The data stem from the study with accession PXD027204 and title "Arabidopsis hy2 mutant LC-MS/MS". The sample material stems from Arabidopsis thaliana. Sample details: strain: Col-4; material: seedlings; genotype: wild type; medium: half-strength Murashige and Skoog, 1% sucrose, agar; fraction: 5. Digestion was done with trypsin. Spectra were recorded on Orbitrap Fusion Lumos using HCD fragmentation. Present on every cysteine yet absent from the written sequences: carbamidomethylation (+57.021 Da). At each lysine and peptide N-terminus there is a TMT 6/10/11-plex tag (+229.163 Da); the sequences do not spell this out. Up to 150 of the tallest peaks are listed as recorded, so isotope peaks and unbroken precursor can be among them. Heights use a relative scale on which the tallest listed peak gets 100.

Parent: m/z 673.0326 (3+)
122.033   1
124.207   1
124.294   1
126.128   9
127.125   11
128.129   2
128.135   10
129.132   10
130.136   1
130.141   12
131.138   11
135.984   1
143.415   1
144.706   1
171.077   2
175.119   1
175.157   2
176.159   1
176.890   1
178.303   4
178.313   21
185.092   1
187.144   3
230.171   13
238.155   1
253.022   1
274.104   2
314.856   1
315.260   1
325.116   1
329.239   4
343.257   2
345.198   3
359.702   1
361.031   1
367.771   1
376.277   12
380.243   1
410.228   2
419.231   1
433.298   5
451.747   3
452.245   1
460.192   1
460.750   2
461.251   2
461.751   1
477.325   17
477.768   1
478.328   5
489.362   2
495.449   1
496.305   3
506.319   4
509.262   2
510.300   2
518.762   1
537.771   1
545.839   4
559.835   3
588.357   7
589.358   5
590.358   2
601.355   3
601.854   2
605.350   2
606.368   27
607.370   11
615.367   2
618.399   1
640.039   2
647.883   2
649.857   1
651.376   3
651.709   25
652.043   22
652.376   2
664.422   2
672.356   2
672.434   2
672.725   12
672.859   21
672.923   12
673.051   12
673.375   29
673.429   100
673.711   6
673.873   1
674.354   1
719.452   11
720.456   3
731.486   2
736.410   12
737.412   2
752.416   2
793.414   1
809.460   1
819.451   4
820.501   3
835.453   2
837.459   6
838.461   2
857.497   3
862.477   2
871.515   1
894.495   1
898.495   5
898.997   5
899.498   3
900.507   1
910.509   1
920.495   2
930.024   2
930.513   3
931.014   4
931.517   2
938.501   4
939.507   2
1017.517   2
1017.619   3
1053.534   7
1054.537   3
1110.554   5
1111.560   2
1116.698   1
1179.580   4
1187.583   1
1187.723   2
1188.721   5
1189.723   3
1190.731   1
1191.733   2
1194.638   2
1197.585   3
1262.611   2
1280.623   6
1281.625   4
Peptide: LYTETTDGSTIETK
Confidence: secure
Close rivals: -
Mods: only the fixed ones
Formula: C82[13C]8H147N17[15N]2O32
Monoisotopic mass: 2016.0669 Da
Precursor mass error: +4.5 ppm
Share of listed intensity explained: 38%
Observed mass: 2016.076 Da
Fragment ions:
reporter: 126.128
reporter: 127.125
reporter: 128.129
reporter: 128.135
reporter: 129.132
reporter: 130.136
reporter: 130.141
reporter: 131.138
whole tag: 230.171
internal-TDG: 274.104
a1: 315.260
b1: 343.257
y1: 376.277
y2: 477.325
y2 13C: 478.328
b2: 506.319
y3-H2O: 588.357
y3-H2O 13C: 589.358
y3-H2O 13C2: 590.358
y3: 606.368
y3 13C: 607.370
y4: 719.452
y4 13C: 720.456
b4: 736.410
b4 13C: 737.412
a5: 809.460
b5-H2O: 819.451
y5: 820.501
b5: 837.459
b5 13C: 838.461
a6: 910.509
b6-H2O: 920.495
b6: 938.501
b6 13C: 939.507
b7: 1053.534
b7 13C: 1054.537
b8: 1110.554
b8 13C: 1111.560
b9-H2O: 1179.580
b9: 1197.585
b10-H2O: 1280.623
b10-H2O 13C: 1281.625
Looks chimeric with: VASQLEIK (2+), giving y2 489.362, b4 615.367, y4 731.486, b6 857.497, y7 1017.619